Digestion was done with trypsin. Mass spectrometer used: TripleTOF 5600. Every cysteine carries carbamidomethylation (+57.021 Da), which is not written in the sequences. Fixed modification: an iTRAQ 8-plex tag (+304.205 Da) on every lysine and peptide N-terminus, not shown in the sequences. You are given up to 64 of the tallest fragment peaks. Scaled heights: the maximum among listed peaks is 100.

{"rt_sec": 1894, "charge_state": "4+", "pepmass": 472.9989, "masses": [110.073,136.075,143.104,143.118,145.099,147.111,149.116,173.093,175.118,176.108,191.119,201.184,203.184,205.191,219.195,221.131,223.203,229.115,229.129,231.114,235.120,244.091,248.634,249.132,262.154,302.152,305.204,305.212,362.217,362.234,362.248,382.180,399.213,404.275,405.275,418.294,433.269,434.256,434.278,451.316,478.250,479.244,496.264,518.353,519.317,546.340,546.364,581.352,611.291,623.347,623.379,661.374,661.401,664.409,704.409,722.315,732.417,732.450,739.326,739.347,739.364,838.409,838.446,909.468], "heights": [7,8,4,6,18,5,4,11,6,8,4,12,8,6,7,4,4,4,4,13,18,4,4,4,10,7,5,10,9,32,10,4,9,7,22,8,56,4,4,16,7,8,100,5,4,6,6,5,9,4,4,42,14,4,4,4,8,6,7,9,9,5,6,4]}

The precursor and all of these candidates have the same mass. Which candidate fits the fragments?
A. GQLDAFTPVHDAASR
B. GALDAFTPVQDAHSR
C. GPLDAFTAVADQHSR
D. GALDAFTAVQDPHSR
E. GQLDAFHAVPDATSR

Option D, GALDAFTAVQDPHSR. b and y ions matched to peaks: 3 for A, 9 for B, 4 for C, 14 for D and 3 for E.

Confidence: confident, 99%
Fragment matches: 110.073 -> Imm-H, 145.099 -> TA-CO internal, 173.093 -> TA internal, 175.118 -> y1, 235.120 -> PH internal, 244.091 -> QD internal, 248.634 -> y4++, 262.154 -> y2, 305.212 -> whole tag, 362.234 -> b1, 382.180 -> y3-NH3, 399.213 -> y3, 405.275 -> a2, 433.269 -> b2, 478.250 -> y4-H2O, 479.244 -> y4-NH3, 496.264 -> y4, 518.353 -> a3, 546.364 -> b3, 611.291 -> y5, 661.374 -> b4, 722.315 -> y6-NH3, 732.417 -> b5, 739.347 -> y6, 838.409 -> y7, 909.468 -> y8